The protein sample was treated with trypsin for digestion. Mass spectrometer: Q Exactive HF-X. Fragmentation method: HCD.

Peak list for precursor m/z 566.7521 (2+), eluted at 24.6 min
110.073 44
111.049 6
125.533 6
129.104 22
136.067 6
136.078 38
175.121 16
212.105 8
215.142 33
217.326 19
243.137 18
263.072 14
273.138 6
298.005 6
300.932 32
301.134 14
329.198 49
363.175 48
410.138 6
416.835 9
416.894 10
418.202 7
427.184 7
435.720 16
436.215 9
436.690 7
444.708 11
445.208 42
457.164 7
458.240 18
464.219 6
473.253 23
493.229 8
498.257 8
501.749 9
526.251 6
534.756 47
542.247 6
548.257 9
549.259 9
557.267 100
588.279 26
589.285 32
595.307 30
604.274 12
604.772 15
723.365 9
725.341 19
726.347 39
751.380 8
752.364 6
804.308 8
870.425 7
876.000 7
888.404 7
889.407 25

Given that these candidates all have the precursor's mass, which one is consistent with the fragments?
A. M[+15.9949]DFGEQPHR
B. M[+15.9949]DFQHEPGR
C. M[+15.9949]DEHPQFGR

M[+15.9949]DFQHEPGR, labeled B.

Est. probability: 99%
Ions assigned: y3 329.198; prec-CH4SO^2 534.756; immonium H 110.073; y5 595.307; y4 458.240; y1 175.121; y7^2 435.720; b2 263.072; y6 723.365; y8^2 493.229; b6 804.308; y7 870.425; b3 410.138